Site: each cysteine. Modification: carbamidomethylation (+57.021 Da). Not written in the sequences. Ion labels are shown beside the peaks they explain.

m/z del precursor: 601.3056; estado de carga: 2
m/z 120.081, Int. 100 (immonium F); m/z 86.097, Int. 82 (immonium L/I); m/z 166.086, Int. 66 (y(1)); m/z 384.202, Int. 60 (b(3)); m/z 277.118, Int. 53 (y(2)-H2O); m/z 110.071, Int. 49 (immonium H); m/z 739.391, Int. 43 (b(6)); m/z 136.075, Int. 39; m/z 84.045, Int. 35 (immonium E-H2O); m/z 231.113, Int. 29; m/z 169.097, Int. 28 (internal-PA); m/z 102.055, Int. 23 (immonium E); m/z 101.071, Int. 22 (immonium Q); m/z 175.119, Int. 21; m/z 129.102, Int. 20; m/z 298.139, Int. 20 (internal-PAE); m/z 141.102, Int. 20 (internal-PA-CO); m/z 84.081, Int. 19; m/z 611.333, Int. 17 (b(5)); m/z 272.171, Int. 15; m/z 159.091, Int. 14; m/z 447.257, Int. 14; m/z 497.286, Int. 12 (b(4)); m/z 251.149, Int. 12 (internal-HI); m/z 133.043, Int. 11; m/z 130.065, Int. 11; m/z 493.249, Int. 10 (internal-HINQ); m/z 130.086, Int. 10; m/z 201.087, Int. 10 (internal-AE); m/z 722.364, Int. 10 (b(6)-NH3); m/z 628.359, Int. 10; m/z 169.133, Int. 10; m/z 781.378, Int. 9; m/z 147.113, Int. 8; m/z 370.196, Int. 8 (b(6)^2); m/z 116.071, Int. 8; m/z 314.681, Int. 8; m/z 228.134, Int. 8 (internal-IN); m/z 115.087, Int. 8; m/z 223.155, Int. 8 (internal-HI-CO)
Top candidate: VFHINQPAEF
Assignment confidence: 0.99
Lower-ranked matches: n/a
Elemental formula: C57H80N14O15 | Calculated monoisotopic mass: 1200.5928 Da | Mass error: +3.2 ppm | Share of listed intensity explained: 73% | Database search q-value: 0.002 | Protein: Cadherin-13 (CDH13, P55290) | Residues: 35-44 | Species: Homo sapiens | Peptide ends: one end was not made by the enzyme

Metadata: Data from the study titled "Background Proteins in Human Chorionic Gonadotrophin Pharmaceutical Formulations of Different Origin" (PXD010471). Sample species: Homo sapiens. Protease for the digest: trypsin. The instrument in this experiment was Q Exactive; ions were fragmented by HCD.